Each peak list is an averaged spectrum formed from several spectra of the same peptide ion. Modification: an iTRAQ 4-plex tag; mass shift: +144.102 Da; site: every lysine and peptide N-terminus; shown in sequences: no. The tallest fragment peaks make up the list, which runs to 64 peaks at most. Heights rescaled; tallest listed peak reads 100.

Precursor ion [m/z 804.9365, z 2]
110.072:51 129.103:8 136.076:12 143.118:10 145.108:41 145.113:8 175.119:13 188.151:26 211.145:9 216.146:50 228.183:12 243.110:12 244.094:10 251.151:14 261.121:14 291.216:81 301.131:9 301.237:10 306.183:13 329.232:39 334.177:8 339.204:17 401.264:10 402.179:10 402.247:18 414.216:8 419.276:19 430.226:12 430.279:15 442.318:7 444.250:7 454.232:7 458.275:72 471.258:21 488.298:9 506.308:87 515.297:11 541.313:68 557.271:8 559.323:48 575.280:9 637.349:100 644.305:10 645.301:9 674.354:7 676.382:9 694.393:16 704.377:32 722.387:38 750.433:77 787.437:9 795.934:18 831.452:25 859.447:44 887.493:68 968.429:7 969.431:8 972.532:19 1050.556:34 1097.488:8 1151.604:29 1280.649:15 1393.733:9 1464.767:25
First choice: ALETYHLMSQK
Conf.: very high, 99%
Modifications: only the fixed ones; Theoretical neutral mass: 1607.8585 Da; Explained intensity: 81%; Bonds covered: 10 of 10
Explained peaks: 110.072 imm(H) | 136.076 imm(Y) | 145.108 whole tag | 188.151 a1 | 216.146 b1 | 251.151 int HL | 291.216 y1 | 301.131 int YH | 301.237 a2 | 329.232 b2 | 401.264 y2-H2O | 402.179 int TYH | 402.247 y2-NH3 | 414.216 int YHL | 419.276 y2 | 430.226 b6^2 | 430.279 a3 | 444.250 y6^2 | 458.275 b3 | 488.298 y3-H2O | 506.308 y3 | 541.313 b4-H2O | 559.323 b4 | 637.349 y4 | 694.393 a5 | 704.377 b5-H2O | 722.387 b5 | 750.433 y5 | 795.934 parent-H2O^2 | 831.452 a6 | 859.447 b6 | 887.493 y6 | 972.532 b7 | 1050.556 y7 | 1151.604 y8 | 1280.649 y9 | 1393.733 y10

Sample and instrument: Species sampled: Plasmodium falciparum. Fragmentation method: HCD.